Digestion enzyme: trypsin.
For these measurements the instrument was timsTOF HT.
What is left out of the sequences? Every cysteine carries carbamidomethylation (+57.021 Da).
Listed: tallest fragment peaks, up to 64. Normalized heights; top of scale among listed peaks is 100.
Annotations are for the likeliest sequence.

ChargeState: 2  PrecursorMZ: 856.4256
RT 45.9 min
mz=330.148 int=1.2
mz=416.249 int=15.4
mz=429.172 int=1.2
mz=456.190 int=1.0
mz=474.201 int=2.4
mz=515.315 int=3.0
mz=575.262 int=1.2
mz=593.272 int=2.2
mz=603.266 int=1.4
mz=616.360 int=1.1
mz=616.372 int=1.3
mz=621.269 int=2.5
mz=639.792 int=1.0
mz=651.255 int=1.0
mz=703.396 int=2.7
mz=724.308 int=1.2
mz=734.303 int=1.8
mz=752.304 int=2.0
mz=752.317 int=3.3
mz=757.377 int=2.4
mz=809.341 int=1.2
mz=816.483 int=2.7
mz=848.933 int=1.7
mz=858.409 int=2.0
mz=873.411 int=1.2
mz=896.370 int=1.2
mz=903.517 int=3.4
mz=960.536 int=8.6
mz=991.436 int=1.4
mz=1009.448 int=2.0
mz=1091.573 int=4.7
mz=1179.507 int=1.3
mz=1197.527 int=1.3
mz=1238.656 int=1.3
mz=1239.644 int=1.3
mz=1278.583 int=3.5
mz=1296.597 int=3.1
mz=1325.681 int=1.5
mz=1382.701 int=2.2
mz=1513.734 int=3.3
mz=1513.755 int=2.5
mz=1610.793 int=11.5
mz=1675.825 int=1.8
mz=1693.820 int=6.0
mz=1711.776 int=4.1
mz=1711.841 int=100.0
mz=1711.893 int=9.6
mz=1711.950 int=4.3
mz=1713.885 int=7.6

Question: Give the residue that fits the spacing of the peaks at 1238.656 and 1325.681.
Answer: They sit 87.025 apart, and that matches serine (S) (residue mass 87.032).

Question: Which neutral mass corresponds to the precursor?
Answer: Evaluating 2 × (m/z − 1.00728) gives 1710.837 Da.

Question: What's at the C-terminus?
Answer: Lysine (K)

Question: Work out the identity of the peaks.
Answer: 416.25 is y4; 515.32 is y5; 616.37 is y6; 703.40 is y7; 816.48 is y8; 903.52 is y9; 960.54 is y10; 1091.57 is y11; 1238.66 is y12; 1325.68 is y13; 1382.70 is y14; 1513.73 is y15; 757.38 is y15^2; 1610.79 is y16; 330.15 is b3; 474.20 is b5; 621.27 is b6; 752.32 is b7; 809.34 is b8; 896.37 is b9; 1009.45 is b10; 1197.53 is b12; 1296.60 is b13; 456.19 is b5-H2O; 603.27 is b6-H2O; 734.30 is b7-H2O; 991.44 is b10-H2O; 1179.51 is b12-H2O; 1278.58 is b13-H2O; 593.27 is a6; 1711.84 is p

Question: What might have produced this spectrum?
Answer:
1. TPMGSFMGSLSTVPATK: 0.99

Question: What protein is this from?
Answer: acetyl-CoA C-acetyltransferase (D1632_11825, A0A3M7L8M0), residues 12 to 28 (other genes whose proteins hold it: 1).

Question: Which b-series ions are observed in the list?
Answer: b3, b5, b6, b7, b8, b9, b10, b12 and b13.